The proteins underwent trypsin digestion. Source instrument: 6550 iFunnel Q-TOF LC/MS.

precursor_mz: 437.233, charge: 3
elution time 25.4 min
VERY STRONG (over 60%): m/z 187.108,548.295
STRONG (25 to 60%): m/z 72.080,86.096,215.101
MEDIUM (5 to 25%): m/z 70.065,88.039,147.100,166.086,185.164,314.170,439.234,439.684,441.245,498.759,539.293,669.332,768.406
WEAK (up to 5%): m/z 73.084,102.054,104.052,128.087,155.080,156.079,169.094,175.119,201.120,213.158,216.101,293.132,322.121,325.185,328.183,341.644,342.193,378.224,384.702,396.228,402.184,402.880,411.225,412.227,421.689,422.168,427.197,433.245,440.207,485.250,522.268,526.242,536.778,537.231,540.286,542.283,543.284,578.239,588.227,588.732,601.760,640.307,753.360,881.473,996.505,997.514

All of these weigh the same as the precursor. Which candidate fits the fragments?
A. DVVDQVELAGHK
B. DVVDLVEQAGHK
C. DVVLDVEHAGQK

DVVDLVEQAGHK, candidate B. b and y ions matched to peaks: 8 for A, 13 for B and 10 for C.

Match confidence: fairly high, 90%
Peak labels:
a2: 187.108
y10^2: 548.295
b2: 215.101
immonium V: 72.080
immonium L/I: 86.096
y9^2: 498.759
y6: 669.332
y8^2: 441.245
y7: 768.406
b3: 314.170
a1: 88.039
y10-H2O^2: 539.293
int. LV-CO: 185.164
y7^2: 384.702
y4: 412.227
y8: 881.473
immonium E: 102.054
immonium V+i: 73.084
b5: 542.283
y9: 996.505
int. VDL: 328.183
y5: 540.286
int. LV: 213.158